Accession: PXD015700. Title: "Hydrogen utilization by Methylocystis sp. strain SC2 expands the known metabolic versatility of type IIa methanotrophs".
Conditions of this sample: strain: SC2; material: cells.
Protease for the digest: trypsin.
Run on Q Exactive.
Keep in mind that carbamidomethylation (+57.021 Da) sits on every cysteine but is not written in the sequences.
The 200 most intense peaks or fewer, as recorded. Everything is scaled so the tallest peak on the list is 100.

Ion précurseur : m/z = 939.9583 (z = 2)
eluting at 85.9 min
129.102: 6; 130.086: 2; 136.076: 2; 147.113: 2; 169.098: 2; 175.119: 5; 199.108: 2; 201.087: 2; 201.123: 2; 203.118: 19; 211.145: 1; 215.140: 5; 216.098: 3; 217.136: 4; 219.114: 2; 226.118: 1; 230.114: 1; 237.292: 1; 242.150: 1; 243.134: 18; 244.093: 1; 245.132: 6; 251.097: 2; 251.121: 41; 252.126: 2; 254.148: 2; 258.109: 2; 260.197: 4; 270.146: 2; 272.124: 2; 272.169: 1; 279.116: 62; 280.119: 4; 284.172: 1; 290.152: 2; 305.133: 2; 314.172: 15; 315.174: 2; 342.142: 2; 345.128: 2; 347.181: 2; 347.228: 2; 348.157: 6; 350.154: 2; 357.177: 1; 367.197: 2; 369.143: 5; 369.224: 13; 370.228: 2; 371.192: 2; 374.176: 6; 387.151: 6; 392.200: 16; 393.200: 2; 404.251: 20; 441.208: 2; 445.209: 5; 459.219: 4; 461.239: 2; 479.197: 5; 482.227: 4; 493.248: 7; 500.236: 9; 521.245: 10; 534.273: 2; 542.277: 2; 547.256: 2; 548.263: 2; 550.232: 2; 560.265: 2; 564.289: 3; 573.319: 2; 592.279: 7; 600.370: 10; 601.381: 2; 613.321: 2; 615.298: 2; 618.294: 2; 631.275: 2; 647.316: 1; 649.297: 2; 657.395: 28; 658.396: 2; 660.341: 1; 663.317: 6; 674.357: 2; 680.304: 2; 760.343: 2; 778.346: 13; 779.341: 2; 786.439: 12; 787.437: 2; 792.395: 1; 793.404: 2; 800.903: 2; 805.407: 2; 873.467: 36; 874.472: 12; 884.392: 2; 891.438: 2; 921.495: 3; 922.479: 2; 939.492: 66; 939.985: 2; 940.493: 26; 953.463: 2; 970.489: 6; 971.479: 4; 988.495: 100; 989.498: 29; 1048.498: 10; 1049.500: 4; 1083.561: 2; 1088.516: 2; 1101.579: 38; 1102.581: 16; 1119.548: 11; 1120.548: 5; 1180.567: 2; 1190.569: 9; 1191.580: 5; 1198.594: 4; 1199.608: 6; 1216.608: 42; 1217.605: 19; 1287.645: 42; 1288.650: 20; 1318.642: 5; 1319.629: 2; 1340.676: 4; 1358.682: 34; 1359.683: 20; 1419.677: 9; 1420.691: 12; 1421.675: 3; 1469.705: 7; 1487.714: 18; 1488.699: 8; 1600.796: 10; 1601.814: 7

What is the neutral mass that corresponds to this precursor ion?
1877.902 Da = 2 × (m/z − 1.00728).

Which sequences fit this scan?
FMLEAADIDSEGPVGSLK
Confidence: secure

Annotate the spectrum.
- y1-18, 129.102
- y1-17, 130.086
- y1, 147.113
- int. EA, 201.087
- int. SL, 201.123
- int. LE-28, 215.140
- int. ML-28, 217.136
- int. LE, 243.134
- int. ML, 245.132
- a2, 251.121
- a2 13C, 252.126
- int. GPV, 254.148
- int. AAD, 258.109
- y2, 260.197
- int. EAA, 272.124
- b2, 279.116
- b2 13C, 280.119
- int. LEA, 314.172
- int. LEA 13C, 315.174
- y3, 347.228
- int. AADI, 371.192
- int. MLE, 374.176
- int. EAAD, 387.151
- b3, 392.200
- b3 13C, 393.200
- y4, 404.251
- int. MLEA, 445.209
- a4, 493.248
- b4, 521.245
- a5, 564.289
- b5, 592.279
- y6, 600.370
- y7, 657.395
- y7 13C, 658.396
- b6, 663.317
- b7, 778.346
- y8, 786.439
- y8 13C, 787.437
- y16-17^2, 792.395
- y16^2, 800.903
- y9, 873.467
- y9 13C, 874.472
- y10-18, 970.489
- y10, 988.495
- y10 13C, 989.498
- y11-18, 1083.561
- y11, 1101.579
- y11 13C, 1102.581
- y12-18, 1198.594
- y12, 1216.608
- y12 13C, 1217.605
- y13, 1287.645
- y13 13C, 1288.650
- y14-18, 1340.676
- y14, 1358.682
- y14 13C, 1359.683
- y15-18, 1469.705
- y15, 1487.714
- y16, 1600.796

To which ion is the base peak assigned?
The annotation at m/z 988.495 is y10, which stands for the last 10 residues (DSEGPVGSLK), charge 1+.

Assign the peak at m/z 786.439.
Peak m/z 786.439 -> y8: the last 8 residues (EGPVGSLK), charge 1+.